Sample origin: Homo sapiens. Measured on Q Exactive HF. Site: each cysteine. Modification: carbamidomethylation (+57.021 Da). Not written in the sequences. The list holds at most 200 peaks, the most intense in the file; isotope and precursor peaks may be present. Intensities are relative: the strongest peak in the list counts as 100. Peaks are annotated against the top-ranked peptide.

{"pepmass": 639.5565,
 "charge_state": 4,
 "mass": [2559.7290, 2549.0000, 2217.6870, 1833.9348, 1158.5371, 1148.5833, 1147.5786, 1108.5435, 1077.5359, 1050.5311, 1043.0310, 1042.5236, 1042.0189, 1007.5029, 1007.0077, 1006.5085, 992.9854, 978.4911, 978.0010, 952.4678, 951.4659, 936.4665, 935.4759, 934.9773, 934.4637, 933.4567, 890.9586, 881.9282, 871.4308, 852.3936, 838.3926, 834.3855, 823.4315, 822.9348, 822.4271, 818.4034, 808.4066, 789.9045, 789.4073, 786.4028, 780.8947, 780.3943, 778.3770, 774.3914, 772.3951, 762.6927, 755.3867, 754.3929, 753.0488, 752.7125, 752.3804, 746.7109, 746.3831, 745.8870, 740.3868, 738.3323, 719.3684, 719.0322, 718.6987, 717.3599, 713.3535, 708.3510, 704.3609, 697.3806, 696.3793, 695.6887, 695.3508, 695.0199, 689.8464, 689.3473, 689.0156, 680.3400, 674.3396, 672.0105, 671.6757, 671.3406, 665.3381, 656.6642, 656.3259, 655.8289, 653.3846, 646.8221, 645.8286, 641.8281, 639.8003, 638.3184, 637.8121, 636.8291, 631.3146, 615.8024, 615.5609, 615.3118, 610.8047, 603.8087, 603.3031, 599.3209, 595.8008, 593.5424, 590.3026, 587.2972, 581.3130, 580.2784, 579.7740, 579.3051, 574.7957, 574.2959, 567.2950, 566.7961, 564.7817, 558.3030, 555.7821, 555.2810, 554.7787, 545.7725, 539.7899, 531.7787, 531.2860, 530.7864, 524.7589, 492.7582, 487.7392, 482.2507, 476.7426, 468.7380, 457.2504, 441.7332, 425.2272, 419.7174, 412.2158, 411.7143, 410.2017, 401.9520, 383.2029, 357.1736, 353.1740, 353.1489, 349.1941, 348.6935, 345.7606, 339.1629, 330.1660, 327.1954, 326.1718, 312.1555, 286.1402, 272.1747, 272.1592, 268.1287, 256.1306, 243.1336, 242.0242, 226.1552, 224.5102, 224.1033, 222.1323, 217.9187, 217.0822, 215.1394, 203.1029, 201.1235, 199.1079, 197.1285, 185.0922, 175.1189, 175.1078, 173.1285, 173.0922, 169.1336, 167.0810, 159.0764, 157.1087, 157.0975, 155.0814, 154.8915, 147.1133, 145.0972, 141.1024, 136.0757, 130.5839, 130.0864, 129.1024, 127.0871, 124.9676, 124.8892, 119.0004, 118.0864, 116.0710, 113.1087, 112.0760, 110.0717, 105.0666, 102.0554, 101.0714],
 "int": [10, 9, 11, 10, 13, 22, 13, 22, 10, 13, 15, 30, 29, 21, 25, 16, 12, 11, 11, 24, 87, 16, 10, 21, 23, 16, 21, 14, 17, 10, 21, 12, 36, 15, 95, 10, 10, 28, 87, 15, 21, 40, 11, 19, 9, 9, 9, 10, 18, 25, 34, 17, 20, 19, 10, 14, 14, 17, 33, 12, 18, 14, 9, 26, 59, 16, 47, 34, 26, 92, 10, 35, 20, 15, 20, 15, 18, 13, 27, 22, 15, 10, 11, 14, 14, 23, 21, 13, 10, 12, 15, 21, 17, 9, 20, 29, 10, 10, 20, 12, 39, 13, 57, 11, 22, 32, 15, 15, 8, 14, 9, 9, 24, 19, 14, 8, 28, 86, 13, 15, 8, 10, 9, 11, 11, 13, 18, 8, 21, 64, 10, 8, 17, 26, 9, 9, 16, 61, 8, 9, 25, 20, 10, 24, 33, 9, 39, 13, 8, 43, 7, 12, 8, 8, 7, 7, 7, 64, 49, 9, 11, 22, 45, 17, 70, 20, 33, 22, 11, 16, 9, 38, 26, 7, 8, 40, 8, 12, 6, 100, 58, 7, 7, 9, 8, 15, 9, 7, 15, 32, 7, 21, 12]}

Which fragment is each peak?
y1 +V 118.09, y2 +G 175.11, y3 +P 272.16, y6 +GRN 599.32, y7 +P 696.38, y7++ 348.69, y17++ 871.43, b2 +TT 203.10, b11+++ 353.17, b14++ +PGV 655.83, b17++ +PVE 818.40, y2-H2O 157.10, y8-H3PO4++ 383.20, y9-H3PO4 822.43, y9-H3PO4++ 411.71, y10-H3PO4 951.47, y11-H3PO4 1050.53, y12-H3PO4 1147.58, y12-H3PO4++ 574.30, y18-H3PO4++ 890.96, y20-H3PO4++ 978.00, y21-H3PO4++ 1006.51, y22-H3PO4++ 1042.02, y23-H3PO4++ 1077.54, b2-H2O 185.09, b3-H2O 286.14, b4-H2O 357.17, b14-H2O++ 646.82, int(PVE) 326.17, int(PGRN) 425.23, int(PGRNPG) 579.31, imm(E) 102.06, imm(H) 110.07, y7++ isotope 349.19, y9-H3PO4++ isotope 412.22, y12-H3PO4++ isotope 574.80, b14++ isotope 656.33, y7 isotope 697.38, y9-H3PO4 isotope 823.43, y10-H3PO4 isotope 952.47, y20-H3PO4++ isotope 978.49, y21-H3PO4++ isotope 1007.01, y21-H3PO4++ 2nd isotope 1007.50, y22-H3PO4++ isotope 1042.52, y22-H3PO4++ 2nd isotope 1043.03

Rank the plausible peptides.
TTTAAGSSHSRPGVPVEGS(+79.97)PGRNPGV
Confidence in the match: 99%
Alternative assignments: none in contention

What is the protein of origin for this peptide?
Metal transporter CNNM3 (CNNM3, Q8NE01), residues 682 to 707.

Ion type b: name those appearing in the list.
b2, b11, b14 and b17.

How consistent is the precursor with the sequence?
The calculated m/z equals 639.5554; accordingly, the error equals +1.7 ppm.

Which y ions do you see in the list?
y1, y2, y3, y6, y7 and y17.